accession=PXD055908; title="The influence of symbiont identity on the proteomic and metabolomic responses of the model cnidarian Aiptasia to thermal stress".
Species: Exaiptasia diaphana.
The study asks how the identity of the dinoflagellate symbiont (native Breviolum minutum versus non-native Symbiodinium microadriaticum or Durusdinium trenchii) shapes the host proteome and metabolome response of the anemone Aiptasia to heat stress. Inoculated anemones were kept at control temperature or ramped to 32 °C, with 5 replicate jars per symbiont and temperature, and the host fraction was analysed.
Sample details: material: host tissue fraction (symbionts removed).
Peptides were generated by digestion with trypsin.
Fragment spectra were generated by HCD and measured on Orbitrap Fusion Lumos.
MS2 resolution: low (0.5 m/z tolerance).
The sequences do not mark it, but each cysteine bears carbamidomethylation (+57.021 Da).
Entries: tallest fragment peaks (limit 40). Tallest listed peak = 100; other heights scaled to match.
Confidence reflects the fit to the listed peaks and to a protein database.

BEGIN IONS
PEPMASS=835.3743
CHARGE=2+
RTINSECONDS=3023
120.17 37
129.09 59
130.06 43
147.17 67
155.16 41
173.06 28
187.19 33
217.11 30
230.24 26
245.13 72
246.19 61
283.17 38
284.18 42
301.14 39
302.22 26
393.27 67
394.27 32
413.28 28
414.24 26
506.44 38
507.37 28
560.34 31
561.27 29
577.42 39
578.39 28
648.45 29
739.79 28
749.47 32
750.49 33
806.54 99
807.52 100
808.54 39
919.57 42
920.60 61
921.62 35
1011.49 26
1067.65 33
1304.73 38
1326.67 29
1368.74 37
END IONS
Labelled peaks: 147.17 -> y(1) +K | 1011.49 -> y(8) | 506.44 -> y(8)++ | 1326.67 -> y(11) +SDL | 245.13 -> b(2) +DE | 129.09 -> y(1)-H2O | 230.24 -> y(2)-H2O | 413.28 -> b(4)-H2O | 217.11 -> a(2)
Peptide call: DEVSDLNEDLYETK
Probability correct: 85%
Close rivals: something else (15%)
PTMs: none | Calculated mass: 1668.7366 Da | Mass error: -1.6 ppm | Matched intensity: 23% | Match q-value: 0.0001 | Observed mass: 1668.734 Da